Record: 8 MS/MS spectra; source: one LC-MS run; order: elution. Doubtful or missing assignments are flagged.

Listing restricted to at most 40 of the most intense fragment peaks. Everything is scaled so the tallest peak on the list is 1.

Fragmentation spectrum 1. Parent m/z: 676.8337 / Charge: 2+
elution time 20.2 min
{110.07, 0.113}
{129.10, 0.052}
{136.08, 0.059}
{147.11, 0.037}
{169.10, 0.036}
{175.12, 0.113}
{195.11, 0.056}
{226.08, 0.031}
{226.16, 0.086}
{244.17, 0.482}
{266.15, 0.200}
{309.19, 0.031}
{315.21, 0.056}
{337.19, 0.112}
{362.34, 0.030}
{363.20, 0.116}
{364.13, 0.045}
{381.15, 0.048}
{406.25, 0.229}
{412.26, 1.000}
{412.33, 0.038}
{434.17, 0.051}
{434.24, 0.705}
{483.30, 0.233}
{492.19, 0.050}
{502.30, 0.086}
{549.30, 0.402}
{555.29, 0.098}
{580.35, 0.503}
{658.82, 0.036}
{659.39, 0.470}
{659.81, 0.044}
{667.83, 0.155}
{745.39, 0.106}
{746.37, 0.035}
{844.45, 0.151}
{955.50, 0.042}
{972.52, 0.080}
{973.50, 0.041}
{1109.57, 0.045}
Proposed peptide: QDHQVQDLVDR (prob. 0.99)
Mass error: +3.6 ppm; Backbone bonds with an ion: 6 of 10; From protein: MICOS complex subunit MIC12 (MIC12, P38341)
What each peak is:
- y1, 175.12
- y4, 502.30
- y6, 745.39
- y7, 844.45
- y8, 972.52
- y9, 1109.57
- y9(2+), 555.29
- b3, 381.15
- b2-H2O, 226.08
- b3-NH3, 364.13
- b4-NH3, 492.19
- prec-H2O(2+), 667.83
- imm(H), 110.07

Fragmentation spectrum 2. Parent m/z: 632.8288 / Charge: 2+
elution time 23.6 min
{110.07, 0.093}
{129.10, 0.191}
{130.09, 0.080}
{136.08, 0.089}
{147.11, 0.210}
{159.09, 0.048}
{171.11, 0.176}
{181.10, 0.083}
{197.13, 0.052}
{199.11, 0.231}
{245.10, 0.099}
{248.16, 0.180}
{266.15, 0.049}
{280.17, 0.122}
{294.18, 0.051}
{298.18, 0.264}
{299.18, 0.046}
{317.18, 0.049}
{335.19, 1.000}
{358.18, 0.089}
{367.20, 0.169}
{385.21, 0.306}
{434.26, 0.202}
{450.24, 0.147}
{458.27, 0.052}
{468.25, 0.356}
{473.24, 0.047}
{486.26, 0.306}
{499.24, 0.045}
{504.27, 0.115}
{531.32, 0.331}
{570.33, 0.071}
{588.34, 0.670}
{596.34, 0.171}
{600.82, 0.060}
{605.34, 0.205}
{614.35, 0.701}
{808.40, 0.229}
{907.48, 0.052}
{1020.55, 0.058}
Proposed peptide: M(ox)PLVPTHYYK (prob. 0.90)
Mass error: +8.6 ppm; Backbone bonds with an ion: 5 of 9; From protein: Aminomethyltransferase, mitochondrial (GCV1, P48015)
What each peak is:
- y1, 147.11
- y3, 473.24
- y6, 808.40
- y7, 907.48
- y8, 1020.55
- b2, 245.10
- b3, 358.18
- y1-H2O, 129.10
- y1-NH3, 130.09
- b2-CH4SO, 181.10
- b3-CH4SO, 294.18
- prec-CH4SO(2+), 600.82
- imm(H), 110.07
- imm(Y), 136.08

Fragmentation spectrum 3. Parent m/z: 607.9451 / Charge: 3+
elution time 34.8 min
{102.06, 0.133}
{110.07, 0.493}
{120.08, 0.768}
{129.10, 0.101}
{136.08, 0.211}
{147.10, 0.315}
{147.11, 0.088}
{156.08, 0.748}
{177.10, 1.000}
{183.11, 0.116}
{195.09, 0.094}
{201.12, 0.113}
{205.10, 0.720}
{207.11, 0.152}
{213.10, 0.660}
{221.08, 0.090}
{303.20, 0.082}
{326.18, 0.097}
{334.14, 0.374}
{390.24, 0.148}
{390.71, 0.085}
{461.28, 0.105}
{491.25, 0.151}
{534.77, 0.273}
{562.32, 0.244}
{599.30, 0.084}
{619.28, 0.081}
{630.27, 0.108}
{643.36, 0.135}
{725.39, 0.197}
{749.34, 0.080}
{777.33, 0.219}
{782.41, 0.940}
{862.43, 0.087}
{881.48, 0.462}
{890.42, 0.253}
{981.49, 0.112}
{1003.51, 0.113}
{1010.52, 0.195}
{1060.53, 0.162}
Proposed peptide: KVEM(ox)DFSQEYM(ox)NLR (prob. 0.60); else none of these (prob. 0.40)
What each peak is:
- b5, 619.28
- imm(E), 102.06
- imm(F), 120.08
- imm(Y), 136.08
Likely interfering peptide: GFEVGYTASGVK [z=2] - y1 147.11, b2 205.10, y3 303.20, b3 334.14, y4 390.24, y6 562.32, y7 725.39, y8 782.41, y9 881.48

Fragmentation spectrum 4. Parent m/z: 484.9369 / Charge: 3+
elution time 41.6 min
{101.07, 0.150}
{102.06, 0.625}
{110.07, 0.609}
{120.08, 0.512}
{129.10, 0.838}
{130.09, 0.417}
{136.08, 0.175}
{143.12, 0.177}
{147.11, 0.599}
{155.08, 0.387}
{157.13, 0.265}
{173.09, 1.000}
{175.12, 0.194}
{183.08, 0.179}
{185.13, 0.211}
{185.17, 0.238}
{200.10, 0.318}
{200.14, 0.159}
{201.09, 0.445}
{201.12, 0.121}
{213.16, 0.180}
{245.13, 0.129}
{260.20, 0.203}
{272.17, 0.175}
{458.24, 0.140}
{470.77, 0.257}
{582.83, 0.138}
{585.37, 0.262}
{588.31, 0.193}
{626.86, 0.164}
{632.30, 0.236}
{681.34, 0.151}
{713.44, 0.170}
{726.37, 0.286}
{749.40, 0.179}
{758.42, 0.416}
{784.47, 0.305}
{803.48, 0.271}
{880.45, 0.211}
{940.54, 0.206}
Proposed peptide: AEAQLHGEIMLIK (prob. 0.90)
Mass error: +5.7 ppm; Backbone bonds with an ion: 5 of 12; From protein: Large ribosomal subunit protein bL17m (MRPL8, P22353)
What each peak is:
- y1, 147.11
- y2, 260.20
- y7, 803.48
- y8, 940.54
- y8(2+), 470.77
- y11(2+), 626.86
- b2, 201.09
- y1-H2O, 129.10
- y1-NH3, 130.09
- y10-NH3(2+), 582.83
- b2-H2O, 183.08
- a2, 173.09
- imm(Q), 101.07
- imm(E), 102.06
- imm(H), 110.07

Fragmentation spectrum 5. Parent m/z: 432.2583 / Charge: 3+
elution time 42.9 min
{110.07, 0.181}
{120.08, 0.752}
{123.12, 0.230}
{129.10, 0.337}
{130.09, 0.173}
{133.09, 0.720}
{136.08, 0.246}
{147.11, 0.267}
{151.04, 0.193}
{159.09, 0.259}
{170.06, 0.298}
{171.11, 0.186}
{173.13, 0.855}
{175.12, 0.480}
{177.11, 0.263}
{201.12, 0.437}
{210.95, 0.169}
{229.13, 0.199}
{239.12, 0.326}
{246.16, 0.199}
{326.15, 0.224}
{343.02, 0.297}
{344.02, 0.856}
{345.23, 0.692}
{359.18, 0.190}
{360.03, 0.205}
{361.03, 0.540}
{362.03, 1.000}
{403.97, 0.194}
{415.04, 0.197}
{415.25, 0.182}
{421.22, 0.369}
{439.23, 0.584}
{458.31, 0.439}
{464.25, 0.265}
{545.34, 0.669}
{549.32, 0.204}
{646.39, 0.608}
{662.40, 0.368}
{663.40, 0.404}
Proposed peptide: THSLPLTSLVAR (prob. 0.99)
Mass error: +9.7 ppm; Backbone bonds with an ion: 9 of 11; From protein: Protein ATP12, mitochondrial (ATP12, P22135)
What each peak is:
- y1, 175.12
- y2, 246.16
- y3, 345.23
- y4, 458.31
- y5, 545.34
- y6, 646.39
- b2, 239.12
- b3, 326.15
- b4, 439.23
- y2-NH3, 229.13
- b4-H2O, 421.22
- internal LTSL, 415.25
- imm(H), 110.07

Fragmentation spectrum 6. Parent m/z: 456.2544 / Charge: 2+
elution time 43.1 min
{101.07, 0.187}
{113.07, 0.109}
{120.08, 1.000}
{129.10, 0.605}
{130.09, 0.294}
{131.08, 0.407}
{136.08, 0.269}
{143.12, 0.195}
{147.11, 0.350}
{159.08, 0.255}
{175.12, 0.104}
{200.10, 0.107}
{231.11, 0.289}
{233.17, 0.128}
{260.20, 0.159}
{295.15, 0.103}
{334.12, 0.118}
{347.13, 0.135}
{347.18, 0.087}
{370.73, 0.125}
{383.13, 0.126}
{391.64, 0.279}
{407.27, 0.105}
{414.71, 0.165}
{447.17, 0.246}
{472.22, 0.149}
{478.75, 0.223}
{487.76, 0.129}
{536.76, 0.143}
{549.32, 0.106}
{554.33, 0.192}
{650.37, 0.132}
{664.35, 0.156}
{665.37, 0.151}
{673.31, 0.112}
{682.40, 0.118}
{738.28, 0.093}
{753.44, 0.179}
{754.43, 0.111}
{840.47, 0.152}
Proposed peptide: ASAQFFLK (prob. 0.99)
Mass error: +3.3 ppm; Backbone bonds with an ion: 7 of 7; From protein: Catabolic L-serine/threonine dehydratase (CHA1, P25379)
What each peak is:
- y1, 147.11
- y2, 260.20
- y3, 407.27
- y4, 554.33
- y5, 682.40
- y6, 753.44
- y7, 840.47
- b2, 159.08
- y1-H2O, 129.10
- y1-NH3, 130.09
- y5-NH3, 665.37
- a2, 131.08
- internal AQ, 200.10
- internal FF, 295.15
- internal AQF, 347.18
- imm(Q), 101.07
- imm(F), 120.08

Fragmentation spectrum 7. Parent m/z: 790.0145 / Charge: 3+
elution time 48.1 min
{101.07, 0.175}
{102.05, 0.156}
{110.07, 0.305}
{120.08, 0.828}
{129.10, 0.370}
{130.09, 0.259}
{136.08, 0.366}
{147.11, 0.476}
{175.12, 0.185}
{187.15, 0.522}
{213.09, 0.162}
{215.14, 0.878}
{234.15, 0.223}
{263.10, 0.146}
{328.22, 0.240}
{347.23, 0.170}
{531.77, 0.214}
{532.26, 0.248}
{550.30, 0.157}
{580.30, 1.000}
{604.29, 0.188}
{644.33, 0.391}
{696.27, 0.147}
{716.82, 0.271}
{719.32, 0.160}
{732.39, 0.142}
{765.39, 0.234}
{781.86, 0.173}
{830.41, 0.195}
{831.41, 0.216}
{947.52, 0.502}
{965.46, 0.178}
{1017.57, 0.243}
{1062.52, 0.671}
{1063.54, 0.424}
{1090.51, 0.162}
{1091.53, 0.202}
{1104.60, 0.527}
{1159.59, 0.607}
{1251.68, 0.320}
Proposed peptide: FDDSNDDPTTTPPAESQDIFR (prob. 0.90)
Mass error: +3.3 ppm; Backbone bonds with an ion: 7 of 20; From protein: Probable phospholipase YOR022C, mitochondrial (YOR022C, Q12204)
What each peak is:
- y1, 175.12
- y4, 550.30
- y6, 765.39
- y8, 965.46
- y9, 1062.52
- y9(2+), 531.77
- y10, 1159.59
- y10(2+), 580.30
- b2, 263.10
- imm(Q), 101.07
- imm(E), 102.05
- imm(F), 120.08

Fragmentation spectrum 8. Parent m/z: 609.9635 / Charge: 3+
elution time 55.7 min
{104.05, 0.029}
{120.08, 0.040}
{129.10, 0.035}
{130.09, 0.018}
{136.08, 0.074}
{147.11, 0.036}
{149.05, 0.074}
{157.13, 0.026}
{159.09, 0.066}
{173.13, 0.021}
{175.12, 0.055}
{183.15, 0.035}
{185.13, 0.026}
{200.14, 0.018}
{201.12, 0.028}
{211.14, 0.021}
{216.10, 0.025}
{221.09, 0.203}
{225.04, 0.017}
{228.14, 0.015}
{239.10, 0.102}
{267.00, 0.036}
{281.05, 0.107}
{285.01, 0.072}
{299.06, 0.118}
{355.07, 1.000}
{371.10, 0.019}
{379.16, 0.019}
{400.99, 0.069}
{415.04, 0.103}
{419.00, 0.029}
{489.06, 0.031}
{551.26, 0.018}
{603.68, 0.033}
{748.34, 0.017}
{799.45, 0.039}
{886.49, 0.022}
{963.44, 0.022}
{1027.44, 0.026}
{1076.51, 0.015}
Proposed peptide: NTYVPILSGANM(ox)NFDR (prob. 0.90)
Mass error: +3.6 ppm; Backbone bonds with an ion: 5 of 15; From protein: Threonine dehydratase, mitochondrial (ILV1, P00927)
What each peak is:
- y1, 175.12
- y4, 551.26
- y9, 1027.44
- b2, 216.10
- b3, 379.16
- y6-CH4SO, 748.34
- y9-CH4SO, 963.44
- imm(M), 104.05
- imm(F), 120.08
- imm(Y), 136.08

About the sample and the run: The biological source of the sample is Saccharomyces cerevisiae. The sample: material: mitochondria; genotype: fmp40 deletion; method: Orbitrap Exploris 480, DDA positive mode. enzyme=trypsin. MS2 fragmentation method: HCD.